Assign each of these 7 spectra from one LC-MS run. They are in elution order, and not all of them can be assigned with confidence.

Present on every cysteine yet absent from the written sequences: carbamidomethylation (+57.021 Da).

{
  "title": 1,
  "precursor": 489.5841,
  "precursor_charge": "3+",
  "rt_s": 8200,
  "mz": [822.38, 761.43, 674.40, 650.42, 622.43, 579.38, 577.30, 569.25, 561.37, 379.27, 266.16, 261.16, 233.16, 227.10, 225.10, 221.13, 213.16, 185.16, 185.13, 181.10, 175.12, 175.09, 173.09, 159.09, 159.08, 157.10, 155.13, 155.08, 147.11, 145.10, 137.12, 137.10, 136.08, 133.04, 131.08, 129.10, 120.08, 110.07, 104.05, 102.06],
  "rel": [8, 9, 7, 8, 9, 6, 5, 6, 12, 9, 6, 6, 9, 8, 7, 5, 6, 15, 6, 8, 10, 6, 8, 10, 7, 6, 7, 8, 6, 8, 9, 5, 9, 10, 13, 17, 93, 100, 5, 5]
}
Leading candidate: HSALCHSWLSLR (prob. 90%)
Chemical formula: C64H99N21O17S; From protein: Nucleotidyltransferase MB21D2 (MB21D2, Q8IYB1); Neutral mass: 1465.730 Da; Stretches of unproven order: H1-S2, A3-C5, W8-L11
Assigned peaks:
- 110.07: imm. H
- 159.09: imm. W
- 175.12: y1
- 133.04: imm. C(cam)
- 761.43: y6
- 225.10: b2
- 674.40: y5
- 569.25: b5
- 577.30: y9-H2O²⁺

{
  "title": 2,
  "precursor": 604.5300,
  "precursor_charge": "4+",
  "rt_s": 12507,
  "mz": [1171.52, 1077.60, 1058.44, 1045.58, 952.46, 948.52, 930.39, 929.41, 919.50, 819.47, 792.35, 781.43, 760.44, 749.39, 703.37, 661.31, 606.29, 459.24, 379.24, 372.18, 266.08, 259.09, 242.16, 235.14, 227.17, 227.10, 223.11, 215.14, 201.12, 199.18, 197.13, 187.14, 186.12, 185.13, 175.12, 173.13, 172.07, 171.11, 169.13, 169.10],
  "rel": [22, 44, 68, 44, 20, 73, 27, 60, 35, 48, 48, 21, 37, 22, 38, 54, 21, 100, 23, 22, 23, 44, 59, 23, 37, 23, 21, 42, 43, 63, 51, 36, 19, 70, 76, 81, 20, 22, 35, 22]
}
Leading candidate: NGQTVSGLDANWLEHMSDHFR picked at isotope +1 (prob. 90%)
Chemical formula: C103H152N32O34S; From protein: Raftlin (RFTN1, Q14699); Neutral mass: 2414.091 Da (M+1 peak); Stretches of unproven order: N1-G2, Q3-W12, S17-D18, H19-F20
Assigned peaks:
- 459.24: y3
- 175.12: y1
- 1058.44: y8
- 929.41: y7
- 661.31: y5
- 792.35: y6
- 1171.52: y9
- 172.07: b2

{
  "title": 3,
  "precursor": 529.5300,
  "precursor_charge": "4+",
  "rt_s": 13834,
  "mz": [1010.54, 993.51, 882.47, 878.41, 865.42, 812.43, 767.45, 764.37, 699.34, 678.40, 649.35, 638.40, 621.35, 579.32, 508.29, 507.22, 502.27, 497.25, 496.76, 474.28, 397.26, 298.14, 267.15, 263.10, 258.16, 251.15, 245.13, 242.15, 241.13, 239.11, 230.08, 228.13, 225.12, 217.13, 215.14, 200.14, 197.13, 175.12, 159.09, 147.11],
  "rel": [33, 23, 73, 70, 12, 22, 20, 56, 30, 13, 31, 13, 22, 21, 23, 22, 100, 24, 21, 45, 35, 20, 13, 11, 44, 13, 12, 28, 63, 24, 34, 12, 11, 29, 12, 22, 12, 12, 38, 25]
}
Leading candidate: TRPFFDNLLQDELQHLK picked at isotope +1 (prob. 90%)
Chemical formula: C96H148N26O28; From protein: Sacsin (SACS, Q9NZJ4); Neutral mass: 2114.091 Da (M+1 peak); Stretches of unproven order: T1-R2, P3-F4, L13-Q14, H15-L16
Assigned peaks:
- 502.27: b4
- 882.47: y7
- 878.41: b7
- 241.13: b2-NH3
- 764.37: b6
- 474.28: a4
- 258.16: b2
- 397.26: y3
- 230.08: DN internal
- 1010.54: y8
- 649.35: b5
- 217.13: PF-CO internal
- 242.15: LQ internal
- 147.11: y1
- 497.25: y8-NH3²⁺
- 508.29: y4-NH3
- 993.51: y8-NH3
- 621.35: a5
- 200.14: NL-CO internal
- 507.22: PFFD internal
- 496.76: y8-H2O²⁺
- 767.45: y6
- 251.15: HL internal
- 638.40: y5
- 228.13: NL internal
- 245.13: PF internal
- 865.42: y7-NH3
- 263.10: FD internal

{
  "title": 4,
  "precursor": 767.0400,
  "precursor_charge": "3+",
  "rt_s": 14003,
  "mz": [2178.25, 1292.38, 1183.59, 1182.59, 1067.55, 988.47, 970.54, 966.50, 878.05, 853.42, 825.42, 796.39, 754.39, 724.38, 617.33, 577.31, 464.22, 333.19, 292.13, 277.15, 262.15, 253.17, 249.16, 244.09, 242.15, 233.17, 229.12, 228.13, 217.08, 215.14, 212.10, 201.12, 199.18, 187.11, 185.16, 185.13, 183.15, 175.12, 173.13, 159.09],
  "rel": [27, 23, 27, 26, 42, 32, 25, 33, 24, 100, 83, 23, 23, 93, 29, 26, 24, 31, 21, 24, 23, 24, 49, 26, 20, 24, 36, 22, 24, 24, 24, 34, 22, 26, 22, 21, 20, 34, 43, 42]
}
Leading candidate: LRPDANSAYQ[+0.9840]DTLEFLMASR (prob. 65%); or LRPDANSAYQDTLEFLMASR picked at isotope +1 (prob. 30%)
The extra dalton could be deamidation or an isotope peak.
From protein: FERM, ARHGEF and pleckstrin domain-containing protein 1 (FARP1, Q9Y4F1); Neutral mass: 2298.098 Da
Assigned peaks, assuming the first:
- 853.42: y7
- 724.38: y6
- 825.42: b8
- 1067.55: y9
- 175.12: y1
- 966.50: y8
- 988.47: b9
- 333.19: y3
- 1183.59: y10 M+1
- 577.31: y5
- 1182.59: y10
- 253.17: b2-NH3
- 464.22: y4
- 215.14: TL internal
- 217.08: DT internal
- 277.15: b5²⁺
- 754.39: b7
- 262.15: y2

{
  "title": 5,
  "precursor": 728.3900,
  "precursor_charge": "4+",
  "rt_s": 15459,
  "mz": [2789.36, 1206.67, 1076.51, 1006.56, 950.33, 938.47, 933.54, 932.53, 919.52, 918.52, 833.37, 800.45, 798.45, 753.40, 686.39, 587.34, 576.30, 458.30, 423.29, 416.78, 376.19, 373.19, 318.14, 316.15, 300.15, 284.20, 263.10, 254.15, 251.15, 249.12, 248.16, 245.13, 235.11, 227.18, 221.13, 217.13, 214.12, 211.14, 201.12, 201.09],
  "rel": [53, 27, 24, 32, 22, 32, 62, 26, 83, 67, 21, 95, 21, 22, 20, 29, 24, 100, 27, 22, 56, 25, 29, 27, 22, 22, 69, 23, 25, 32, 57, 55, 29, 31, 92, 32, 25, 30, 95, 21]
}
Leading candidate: SLDFLIELLHKDQ[+0.9840]LDETVNVEPLTK (prob. 55%); or SLDFLIELLHKDQLDETVNVEPLTK picked at isotope +1 (prob. 30%)
The extra dalton could be deamidation or an isotope peak.
From protein: Dynactin subunit 1 (DCTN1, Q14203); Neutral mass: 2909.531 Da
Assigned peaks, assuming the first:
- 458.30: y4
- 800.45: y7
- 201.12: b2
- 248.16: y2
- 376.19: LDF internal
- 587.34: y5
- 316.15: b3
- 576.30: b5

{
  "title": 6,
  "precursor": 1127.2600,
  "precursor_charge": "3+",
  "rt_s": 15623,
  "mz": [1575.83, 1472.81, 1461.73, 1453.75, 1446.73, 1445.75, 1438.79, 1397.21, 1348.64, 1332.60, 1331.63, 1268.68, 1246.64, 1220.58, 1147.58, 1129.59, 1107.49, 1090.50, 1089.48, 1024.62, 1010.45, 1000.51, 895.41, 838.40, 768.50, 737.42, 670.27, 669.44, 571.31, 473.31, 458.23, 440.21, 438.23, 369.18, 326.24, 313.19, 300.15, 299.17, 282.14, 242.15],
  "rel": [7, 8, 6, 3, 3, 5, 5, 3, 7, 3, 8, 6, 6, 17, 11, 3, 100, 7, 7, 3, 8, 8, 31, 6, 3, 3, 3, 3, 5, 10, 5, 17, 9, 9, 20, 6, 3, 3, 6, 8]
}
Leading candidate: VLIFPVVQQFTEAFVQALQIPDGPTSDSGFK picked at isotope +1 (prob. 90%)
Chemical formula: C158H240N36O46; From protein: Importin-9 (IPO9, Q96P70); Neutral mass: 3378.758 Da (M+1 peak); Stretches of unproven order: V1-I3, P5-V6, F10-A13, F14-A17, P24-D27, S28-K31
Assigned peaks:
- 1107.49: y11
- 895.41: y9
- 326.24: b3
- 1220.58: y12
- 473.31: b4
- 438.23: y4
- 242.15: LQ internal
- 1010.45: y10
- 1331.63: y13-NH3
- 1472.81: b13
- 1348.64: y13
- 1090.50: y11-H2O M+1
- 1089.48: y11-H2O
- 1461.73: y14
- 838.40: y8
- 313.19: QAL internal
- 1024.62: b9
- 299.17: VQA internal
- 768.50: b7
- 669.44: b6
- 1453.75: y27²⁺

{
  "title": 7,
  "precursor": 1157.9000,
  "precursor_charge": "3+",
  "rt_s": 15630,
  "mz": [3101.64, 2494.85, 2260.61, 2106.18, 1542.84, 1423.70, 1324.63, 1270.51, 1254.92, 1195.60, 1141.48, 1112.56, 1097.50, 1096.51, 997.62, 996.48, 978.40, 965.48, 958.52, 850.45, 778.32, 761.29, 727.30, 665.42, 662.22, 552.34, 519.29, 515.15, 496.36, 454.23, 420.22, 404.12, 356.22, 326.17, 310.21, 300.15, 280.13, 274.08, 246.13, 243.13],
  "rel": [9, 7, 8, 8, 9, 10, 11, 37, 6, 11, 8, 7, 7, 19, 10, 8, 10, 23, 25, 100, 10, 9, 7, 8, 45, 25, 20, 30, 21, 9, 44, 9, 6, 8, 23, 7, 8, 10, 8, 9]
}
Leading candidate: QCDQFVAEYEPVLIEILVEVMDPSFVCLK picked at isotope +1 (prob. 90%)
Chemical formula: C157H244N34O48S3; From protein: Prosaposin (PSAP, P07602); Neutral mass: 3470.678 Da (M+1 peak); Stretches of unproven order: Q1-D3, Q4-V6, A7-E8, P11-L17, P23-F25, C27-K29
Assigned peaks:
- 850.45: y7
- 662.22: b5-NH3
- 420.22: y3
- 1270.51: b10
- 515.15: b4-NH3
- 552.34: PVLIE internal
- 310.21: PVL internal
- 965.48: y8
- 519.29: y4
- 1096.51: y9
- 1195.60: y10
- 1324.63: y11
- 978.40: b8
- 778.32: b6
- 1423.70: y12
- 761.29: b6-NH3
- 404.12: b3
- 243.13: IE internal
- 326.17: EPV internal
- 1141.48: b9
- 356.22: LIE internal

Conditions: Taxonomy: Homo sapiens. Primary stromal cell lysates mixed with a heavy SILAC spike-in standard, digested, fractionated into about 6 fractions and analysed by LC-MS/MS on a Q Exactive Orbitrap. Proteins were proteolysed with trypsin. Method used for fragmentation: HCD.